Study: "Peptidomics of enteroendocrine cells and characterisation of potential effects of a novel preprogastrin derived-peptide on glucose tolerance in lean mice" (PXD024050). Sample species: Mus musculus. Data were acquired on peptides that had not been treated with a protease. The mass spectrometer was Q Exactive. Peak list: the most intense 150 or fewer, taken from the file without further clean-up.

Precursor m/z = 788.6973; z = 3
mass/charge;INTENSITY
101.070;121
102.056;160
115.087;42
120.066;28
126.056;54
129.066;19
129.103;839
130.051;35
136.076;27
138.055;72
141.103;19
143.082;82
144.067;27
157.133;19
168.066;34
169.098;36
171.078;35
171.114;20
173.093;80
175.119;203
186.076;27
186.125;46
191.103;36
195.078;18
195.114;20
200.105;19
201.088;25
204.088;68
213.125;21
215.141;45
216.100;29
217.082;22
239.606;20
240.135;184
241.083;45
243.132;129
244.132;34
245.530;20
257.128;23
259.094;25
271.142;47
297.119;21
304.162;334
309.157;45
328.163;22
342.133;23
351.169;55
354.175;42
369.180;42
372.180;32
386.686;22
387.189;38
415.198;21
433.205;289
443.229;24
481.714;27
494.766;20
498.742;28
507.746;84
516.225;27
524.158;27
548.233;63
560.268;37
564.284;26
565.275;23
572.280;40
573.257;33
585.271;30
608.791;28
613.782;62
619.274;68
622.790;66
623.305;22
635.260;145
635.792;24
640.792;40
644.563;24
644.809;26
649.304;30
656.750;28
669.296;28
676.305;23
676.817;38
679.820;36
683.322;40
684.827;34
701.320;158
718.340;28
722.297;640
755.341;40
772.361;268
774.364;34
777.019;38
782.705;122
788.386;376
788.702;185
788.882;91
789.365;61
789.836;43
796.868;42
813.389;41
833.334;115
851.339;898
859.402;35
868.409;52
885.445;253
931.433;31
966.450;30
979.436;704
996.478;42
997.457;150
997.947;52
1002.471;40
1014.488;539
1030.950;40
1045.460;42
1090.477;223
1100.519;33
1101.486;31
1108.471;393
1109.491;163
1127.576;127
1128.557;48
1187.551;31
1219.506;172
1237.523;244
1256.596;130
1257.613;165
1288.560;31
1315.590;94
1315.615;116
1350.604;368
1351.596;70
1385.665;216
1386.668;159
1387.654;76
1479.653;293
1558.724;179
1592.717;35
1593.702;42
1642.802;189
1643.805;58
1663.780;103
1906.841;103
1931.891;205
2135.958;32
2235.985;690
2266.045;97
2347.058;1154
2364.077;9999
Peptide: KGGQSNEALELEEKESSDEER
Posterior probability: 99%
Calculated monoisotopic mass: 2363.0725 Da
Precursor error: -1.0 ppm
Intensity explained: 76%
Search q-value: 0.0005
Source protein: Small integral membrane protein 24 (Smim24, Q0VG18)
Observed mass: 2363.070 Da
Stretches of unproven order: G3-Q4
Peak identities: 101.07 Q immonium, 102.06 E immonium, 169.10 b2-NH3, 175.12 y1, 186.13 b2, 304.16 y2, 351.17 b7²⁺, 354.18 b4-NH3, 369.18 internal EEK-H2O, 372.18 internal ELE, 386.69 b8²⁺, 387.19 internal EEK, 415.20 y3-H2O, 433.21 y3, 443.23 b9²⁺, 481.71 y8-NH3²⁺, 498.74 b10-H2O²⁺, 507.75 b10²⁺, 548.23 y4, 564.28 b11²⁺, 572.28 b6, 635.26 y5, 683.32 b7-H2O, 684.83 b13-NH3²⁺, 701.32 b7, 722.30 y6, 755.34 b8-NH3, 772.36 b8, 782.71 p-H2O³⁺, 788.70 p³⁺, 796.87 y13²⁺, 813.39 b15-NH3²⁺, 833.33 y7-H2O, 851.34 y7, 868.41 b9-NH3, 885.45 b9, 966.45 b18²⁺, 979.44 y8, 996.48 b10-H2O, 997.46 y17²⁺, 1014.49 b10, 1090.48 y9-H2O, 1108.47 y9, 1109.49 y20-H2O²⁺, 1127.58 b11, 1219.51 y10-H2O, 1237.52 y10, 1350.60 y11, 1351.60 y11 iso1, 1385.67 b13, 1386.67 b13 iso1, 1479.65 y12, 1592.72 y13, 1642.80 b15, 1643.81 b15 iso1, 1663.78 y14, 1906.84 y16, 1931.89 b18, 2235.99 y20, 2364.08 p